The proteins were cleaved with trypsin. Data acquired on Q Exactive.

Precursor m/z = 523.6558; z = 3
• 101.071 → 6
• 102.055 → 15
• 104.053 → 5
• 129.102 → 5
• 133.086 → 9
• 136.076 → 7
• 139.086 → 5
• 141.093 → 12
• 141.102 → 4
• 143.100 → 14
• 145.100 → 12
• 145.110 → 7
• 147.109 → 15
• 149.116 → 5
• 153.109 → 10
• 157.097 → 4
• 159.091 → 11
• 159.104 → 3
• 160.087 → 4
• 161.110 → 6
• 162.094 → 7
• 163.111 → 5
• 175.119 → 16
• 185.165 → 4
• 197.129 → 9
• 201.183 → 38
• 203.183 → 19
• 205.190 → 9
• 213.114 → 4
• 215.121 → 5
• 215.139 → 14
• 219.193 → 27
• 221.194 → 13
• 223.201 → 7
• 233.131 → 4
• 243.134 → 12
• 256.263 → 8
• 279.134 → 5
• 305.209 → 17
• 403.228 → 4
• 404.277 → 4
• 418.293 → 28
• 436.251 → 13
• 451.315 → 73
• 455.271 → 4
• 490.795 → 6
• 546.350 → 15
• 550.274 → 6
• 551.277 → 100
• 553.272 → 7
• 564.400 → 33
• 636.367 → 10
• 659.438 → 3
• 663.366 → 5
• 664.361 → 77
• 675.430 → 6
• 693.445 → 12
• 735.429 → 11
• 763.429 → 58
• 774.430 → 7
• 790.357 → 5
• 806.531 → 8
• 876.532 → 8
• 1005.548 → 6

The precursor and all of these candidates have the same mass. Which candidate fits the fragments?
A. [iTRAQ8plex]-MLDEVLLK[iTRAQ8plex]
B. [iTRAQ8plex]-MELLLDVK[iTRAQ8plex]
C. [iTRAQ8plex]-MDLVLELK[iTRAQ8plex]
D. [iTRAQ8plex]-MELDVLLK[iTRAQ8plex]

Choice C, [iTRAQ8plex]-MDLVLELK[iTRAQ8plex]. Matched b and y ions per candidate: 5 for A, 2 for B, 9 for C and 4 for D.

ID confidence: 99%
Labelled peaks: 102.055 (immonium E) | 104.053 (immonium M) | 215.139 (int. LE-CO) | 243.134 (int. LE) | 305.209 (tag ion) | 436.251 (b1) | 451.315 (y1) | 551.277 (b2) | 564.400 (y2) | 636.367 (a3) | 664.361 (b3) | 675.430 (y3-H2O) | 693.445 (y3) | 735.429 (a4) | 763.429 (b4) | 806.531 (y4) | 1005.548 (b6)